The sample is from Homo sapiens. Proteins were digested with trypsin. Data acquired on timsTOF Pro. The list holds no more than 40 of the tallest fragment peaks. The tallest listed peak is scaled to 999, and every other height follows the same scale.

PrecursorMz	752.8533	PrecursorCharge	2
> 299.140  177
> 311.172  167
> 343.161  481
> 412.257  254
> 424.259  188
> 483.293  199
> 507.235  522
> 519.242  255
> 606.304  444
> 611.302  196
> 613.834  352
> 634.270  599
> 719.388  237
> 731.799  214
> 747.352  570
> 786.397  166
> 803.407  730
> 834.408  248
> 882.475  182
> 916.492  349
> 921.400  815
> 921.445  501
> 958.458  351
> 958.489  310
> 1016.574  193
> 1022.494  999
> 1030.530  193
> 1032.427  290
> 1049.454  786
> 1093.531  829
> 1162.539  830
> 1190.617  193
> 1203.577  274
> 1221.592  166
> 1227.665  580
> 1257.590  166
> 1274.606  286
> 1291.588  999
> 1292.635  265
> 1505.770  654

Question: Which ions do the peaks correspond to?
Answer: 343.16 = b3, 519.24 = y5, 634.27 = y6, 747.35 = y7, 921.40 = y8, 1032.43 = y9-NH3, 1049.45 = y9, 1162.54 = y10, 1291.59 = y11

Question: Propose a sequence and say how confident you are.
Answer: NVELQC(+71.04)LDADDAK, probability 99%
Likely co-fragmented peptide: VLAQATSDLVNAM(+15.99)R, 2+, precursor 752.89. Ions: 412.26 = b4, 483.29 = b5, 507.24 = y4, 606.30 = y5, 719.39 = y6, 786.40 = b8, 921.45 = y8, 1022.49 = y9, 1093.53 = y10, 1221.59 = y11, 1292.64 = y12